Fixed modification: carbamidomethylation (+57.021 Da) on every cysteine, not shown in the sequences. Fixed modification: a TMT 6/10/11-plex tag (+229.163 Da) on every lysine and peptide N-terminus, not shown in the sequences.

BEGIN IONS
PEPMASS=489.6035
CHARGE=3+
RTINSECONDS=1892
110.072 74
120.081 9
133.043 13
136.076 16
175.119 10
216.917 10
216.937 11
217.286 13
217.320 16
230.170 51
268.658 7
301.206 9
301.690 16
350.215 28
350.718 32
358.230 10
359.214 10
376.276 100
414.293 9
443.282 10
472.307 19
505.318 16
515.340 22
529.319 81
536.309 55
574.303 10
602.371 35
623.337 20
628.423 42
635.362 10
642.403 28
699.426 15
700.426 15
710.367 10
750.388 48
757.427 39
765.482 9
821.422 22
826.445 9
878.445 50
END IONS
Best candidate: ALDLDSSCK
Est. probability: 99%
Chemical formula: C56[13C]8H109N13[15N]2O21S; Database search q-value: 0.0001; Protein's organism: Rattus norvegicus; Measured neutral mass: 1465.789 Da
Labelled peaks: y1 = 376.28; y2 = 536.31; y2 2+ = 268.66; y3 = 623.34; y4 = 710.37; b1 = 301.21; b2 = 414.29; b3 = 529.32; b4 = 642.40; b5 = 757.43; b6-H2O = 826.45; immonium C(cam) = 133.04; cleaved tag = 230.17

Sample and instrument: Material from Rattus norvegicus was analysed. Experimental condition: material: adenohypophysis; multiplexed conditions: negative control and GnRH (gonadorelin) treated. The sample was digested using trypsin. Acquisition: HCD on Q Exactive HF.